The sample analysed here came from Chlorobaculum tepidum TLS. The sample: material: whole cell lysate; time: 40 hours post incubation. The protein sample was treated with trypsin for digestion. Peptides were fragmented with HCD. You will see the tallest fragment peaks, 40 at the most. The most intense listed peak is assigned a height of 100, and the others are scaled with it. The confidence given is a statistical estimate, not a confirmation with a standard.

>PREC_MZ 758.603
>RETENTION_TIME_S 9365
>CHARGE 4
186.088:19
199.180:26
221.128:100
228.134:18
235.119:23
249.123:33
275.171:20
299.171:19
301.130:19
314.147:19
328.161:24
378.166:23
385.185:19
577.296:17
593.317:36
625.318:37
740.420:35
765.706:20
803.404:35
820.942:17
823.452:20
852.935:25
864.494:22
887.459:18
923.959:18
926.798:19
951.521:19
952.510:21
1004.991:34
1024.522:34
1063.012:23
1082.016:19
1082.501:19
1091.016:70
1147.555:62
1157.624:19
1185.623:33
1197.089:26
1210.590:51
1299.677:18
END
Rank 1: TFEWNGEWNYVELNPHQM(ox)PAHIFR (prob. 90%)
Modifications: oxidation on M18
Molecular formula: C140H191N37O38S
Calculated mass: 3030.3871 Da
Intensity explained: 40%
Backbone bonds with an ion: 7 of 23
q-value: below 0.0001
Source protein: Alpha-1,4-glucan:maltose-1-phosphate maltosyltransferase (glgE, Q8KAR6)
Location: 642-665
Neutral mass: 3030.383 Da
Ion assignments:
a2	221.128
y10++	625.318
y10-CH4SO++	593.317
y13++	803.404
y6	740.420
y10-CH4SO	1185.623
b2	249.123
y14++	852.935
b3	378.166
y7-CH4SO	823.452
y8-CH4SO	951.521
y7	887.459
y11-CH4SO	1299.677
y14-CH4SO++	820.942